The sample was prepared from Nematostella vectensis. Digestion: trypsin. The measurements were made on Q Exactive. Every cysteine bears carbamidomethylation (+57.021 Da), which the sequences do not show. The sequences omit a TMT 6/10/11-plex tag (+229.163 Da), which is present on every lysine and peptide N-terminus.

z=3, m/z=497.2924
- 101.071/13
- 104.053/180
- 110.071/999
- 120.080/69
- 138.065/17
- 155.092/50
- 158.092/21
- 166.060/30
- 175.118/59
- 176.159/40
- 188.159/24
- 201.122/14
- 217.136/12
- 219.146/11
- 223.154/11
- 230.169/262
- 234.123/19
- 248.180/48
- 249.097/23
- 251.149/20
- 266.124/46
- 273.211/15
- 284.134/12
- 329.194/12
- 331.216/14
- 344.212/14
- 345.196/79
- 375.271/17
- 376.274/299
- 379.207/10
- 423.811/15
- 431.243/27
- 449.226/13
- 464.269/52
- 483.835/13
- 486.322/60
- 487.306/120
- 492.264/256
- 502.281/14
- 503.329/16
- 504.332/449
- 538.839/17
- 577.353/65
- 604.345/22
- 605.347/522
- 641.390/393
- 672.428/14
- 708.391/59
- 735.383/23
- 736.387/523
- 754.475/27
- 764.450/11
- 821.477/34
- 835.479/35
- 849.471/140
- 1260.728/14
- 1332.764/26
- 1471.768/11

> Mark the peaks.
mz,ion
101.071,Q immonium
104.053,M immonium
110.071,H immonium
120.080,F immonium
223.154,internal-IH-28
230.169,tag ion
251.149,internal-IH
266.124,internal-HQ
345.196,b1
376.274,y1
379.207,internal-IHQ
464.269,a2
486.322,y2-18
487.306,y2-17
492.264,b2
504.332,y2
577.353,a3
605.347,b3
641.390,y3
708.391,a4
736.387,b4
754.475,y4
821.477,a5
849.471,b5

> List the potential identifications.
DFIMIHQK, 0.99

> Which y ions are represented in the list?
y1, y2, y3 and y4.